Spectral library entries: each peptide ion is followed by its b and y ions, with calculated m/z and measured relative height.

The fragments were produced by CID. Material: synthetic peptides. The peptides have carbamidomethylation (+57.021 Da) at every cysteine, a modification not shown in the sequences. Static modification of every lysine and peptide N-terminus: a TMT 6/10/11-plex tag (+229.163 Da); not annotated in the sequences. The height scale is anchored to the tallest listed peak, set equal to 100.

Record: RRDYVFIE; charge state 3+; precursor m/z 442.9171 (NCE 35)
[670.345,2] y5; [590.345,100] b7++; [533.803,73] b6++
[507.281,2] y4; [460.269,7] b5++; [410.735,8] b4++
[408.213,8] y3; [386.271,4] b1; [329.203,10] b3++
[271.690,4] b2++; [261.145,7] y2; [148.060,10] y1

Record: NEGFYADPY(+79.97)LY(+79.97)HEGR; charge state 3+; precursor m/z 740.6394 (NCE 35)
[1309.465,2] y9; [1194.438,10] y8; [1097.385,3] y7
[1026.473,72] b7; [1023.400,2] b14++; [994.889,3] b13++
[938.853,2] y14++; [930.368,2] b12++; [911.446,16] b6
[874.331,2] y13++; [854.356,7] y6; [840.409,12] b5
[772.286,3] y11++; [690.755,4] y10++; [677.346,16] b4
[655.236,14] y9++; [597.723,100] y8++; [549.196,8] y7++
[530.277,3] b3; [498.242,6] y4; [473.256,4] b2
[427.681,4] y6++; [371.139,1] y5++; [361.183,2] y3
[344.213,2] b1; [232.140,2] y2

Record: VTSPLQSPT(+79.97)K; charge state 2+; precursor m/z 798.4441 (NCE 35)
[1267.650,11] y9; [1220.613,11] b9; [1166.602,8] y8
[1079.570,30] y7; [1039.599,11] b8; [982.517,15] y6
[942.546,55] b7; [869.433,3] y5; [855.514,45] b6
[741.375,34] y4; [727.455,51] b5; [654.343,23] y3
[634.328,6] y9++; [614.371,2] b4; [583.805,7] y8++
[557.290,24] y2; [540.289,2] y7++; [517.318,34] b3
[491.762,5] y6++; [430.286,17] b2; [376.276,100] y1
[329.239,20] b1